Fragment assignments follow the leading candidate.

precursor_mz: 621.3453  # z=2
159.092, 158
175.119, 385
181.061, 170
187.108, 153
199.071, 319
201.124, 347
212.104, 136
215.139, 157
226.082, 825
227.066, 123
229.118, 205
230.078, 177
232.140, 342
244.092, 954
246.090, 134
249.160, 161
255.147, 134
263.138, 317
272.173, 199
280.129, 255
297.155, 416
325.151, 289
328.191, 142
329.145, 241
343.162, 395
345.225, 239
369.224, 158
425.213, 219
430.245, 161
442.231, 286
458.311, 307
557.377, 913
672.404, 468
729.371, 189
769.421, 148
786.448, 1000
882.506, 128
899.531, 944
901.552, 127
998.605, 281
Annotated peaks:
m/z 175.119: y1 +R
m/z 232.140: y2 +G
m/z 345.225: y3 +L
m/z 458.311: y4 +L
m/z 557.377: y5 +V
m/z 672.404: y6 +D
m/z 786.448: y7 +N
m/z 899.531: y8 +L
m/z 998.605: y9 +V
m/z 244.092: b2 +EN
m/z 343.162: b3 +V
m/z 769.421: y7-NH3
m/z 882.506: y8-NH3
m/z 226.082: b2-H2O
m/z 227.066: b2-NH3
m/z 325.151: b3-H2O
m/z 230.078: int ND
m/z 329.145: int NDV
m/z 442.231: int VLND
Putative peptide: ENVLNDVLLGR [almost certain, 99%]
Modifications: none; Chemical formula: C53H92N16O18; Mass error: -1.2 ppm; Matched intensity: 66%; Backbone bonds with an ion: 9 of 10; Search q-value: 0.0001; Protein match: Annexin (MMYC01_200170, A0A150AS49); Species: Madurella mycetomatis; Neutral mass: 1240.676 Da

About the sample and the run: Derived from Madurella mycetomatis. Sample details: strain: MM55; material: mycelia; treatment: iron limitation; time: 7 days; medium: iron-deplete yeast nitrogen base with glucose and glutamine, pH 6.5; extract: SDS lysate, FASP tryptic digest. Proteins were cut into peptides with trypsin. The fragmentation method was HCD, and the measurements were made on Q Exactive.